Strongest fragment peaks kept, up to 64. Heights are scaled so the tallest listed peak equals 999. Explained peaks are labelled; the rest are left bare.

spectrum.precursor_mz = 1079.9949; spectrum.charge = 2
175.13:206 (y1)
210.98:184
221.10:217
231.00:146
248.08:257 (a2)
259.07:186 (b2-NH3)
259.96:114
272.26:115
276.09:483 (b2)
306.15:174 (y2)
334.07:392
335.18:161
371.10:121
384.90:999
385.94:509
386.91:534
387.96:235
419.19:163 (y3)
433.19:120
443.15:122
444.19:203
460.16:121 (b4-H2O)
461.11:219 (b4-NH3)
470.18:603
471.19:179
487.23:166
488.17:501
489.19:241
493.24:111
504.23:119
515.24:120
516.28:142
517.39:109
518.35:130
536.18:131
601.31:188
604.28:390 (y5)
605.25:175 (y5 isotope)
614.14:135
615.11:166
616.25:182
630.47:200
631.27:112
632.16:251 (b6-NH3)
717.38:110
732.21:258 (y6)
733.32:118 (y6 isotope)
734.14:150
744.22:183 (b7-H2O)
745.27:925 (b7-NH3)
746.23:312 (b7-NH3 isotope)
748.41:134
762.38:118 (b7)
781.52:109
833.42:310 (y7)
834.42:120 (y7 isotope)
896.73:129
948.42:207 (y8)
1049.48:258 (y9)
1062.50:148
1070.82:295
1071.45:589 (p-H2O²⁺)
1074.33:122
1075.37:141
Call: QFSDGNIFSNTDTQGQLMR
P(correct): 0.99
Elemental formula: C90H139N27O33S; Precursor error: +0.1 ppm; Backbone bonds with an ion: 10 of 18; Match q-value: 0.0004; Taxon: Saccharomyces cerevisiae; Observed mass: 2157.975 Da; Stretches of unproven order: Q1-F2, S3-I7, F8-N10, G15-Q16

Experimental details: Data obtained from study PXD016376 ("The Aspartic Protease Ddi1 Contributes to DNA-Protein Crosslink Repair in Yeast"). Origin (species): Saccharomyces cerevisiae. Sample details: material: chromatin fraction. Protease for the digest: trypsin. Instrument used: Orbitrap Fusion. Fragmentation used: HCD. Fragment tolerance: 0.5 m/z.